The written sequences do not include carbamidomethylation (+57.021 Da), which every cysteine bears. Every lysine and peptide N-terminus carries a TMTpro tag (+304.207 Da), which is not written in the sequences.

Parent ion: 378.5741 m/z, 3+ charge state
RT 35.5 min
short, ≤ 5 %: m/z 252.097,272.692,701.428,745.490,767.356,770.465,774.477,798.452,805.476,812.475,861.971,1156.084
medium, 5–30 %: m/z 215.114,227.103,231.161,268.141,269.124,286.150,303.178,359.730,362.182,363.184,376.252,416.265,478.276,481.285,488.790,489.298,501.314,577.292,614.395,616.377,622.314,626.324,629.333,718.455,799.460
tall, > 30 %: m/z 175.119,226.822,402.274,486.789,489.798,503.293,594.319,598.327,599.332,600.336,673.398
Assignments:
- 175.12: y1
- 231.16: b1 2+
- 286.15: y2-NH3
- 303.18: y2
- 359.73: b4 2+
- 416.27: y3
- 501.31: b2-NH3
- 503.29: y4
- 614.40: b3-NH3
- 616.38: y5
- 673.40: y6
- 701.43: b4-NH3
- 718.46: b4
Top hit: RGLSIQR
Posterior probability: 99%
PTMs: only the fixed ones
Elemental formula: C42[13C]7H89N15[15N]2O13
Explained intensity: 27%
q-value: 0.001
Measured neutral mass: 1132.700 Da

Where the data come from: Digestion enzyme: trypsin. Recorded on Orbitrap Fusion Lumos.